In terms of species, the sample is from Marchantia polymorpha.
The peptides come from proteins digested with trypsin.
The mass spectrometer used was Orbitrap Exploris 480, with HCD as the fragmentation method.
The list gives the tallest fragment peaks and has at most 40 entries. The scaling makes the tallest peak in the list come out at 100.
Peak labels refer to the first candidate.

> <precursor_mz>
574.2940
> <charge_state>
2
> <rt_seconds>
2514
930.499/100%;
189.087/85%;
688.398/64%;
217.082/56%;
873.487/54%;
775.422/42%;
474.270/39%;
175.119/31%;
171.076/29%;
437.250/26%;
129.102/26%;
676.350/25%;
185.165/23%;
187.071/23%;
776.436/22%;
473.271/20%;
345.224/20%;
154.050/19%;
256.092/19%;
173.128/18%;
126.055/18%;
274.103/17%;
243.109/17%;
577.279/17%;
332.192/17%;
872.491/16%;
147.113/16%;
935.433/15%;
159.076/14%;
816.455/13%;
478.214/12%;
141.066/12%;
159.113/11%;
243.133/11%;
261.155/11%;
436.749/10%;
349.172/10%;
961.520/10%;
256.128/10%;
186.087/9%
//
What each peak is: 775.422 [y7]; 129.102 [y1-18]; 676.350 [y6]; 187.071 [b2]; 256.092 [b3-18]; 274.103 [b3]; 577.279 [y5]; 147.113 [y1]; 159.076 [a2]; 478.214 [y4]; 349.172 [y3]; 961.520 [y9]
Possible identities: {"GESVVVVESDK": 0.99}
Mass error: -2.9 ppm
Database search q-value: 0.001
Measured neutral mass: 1146.573 Da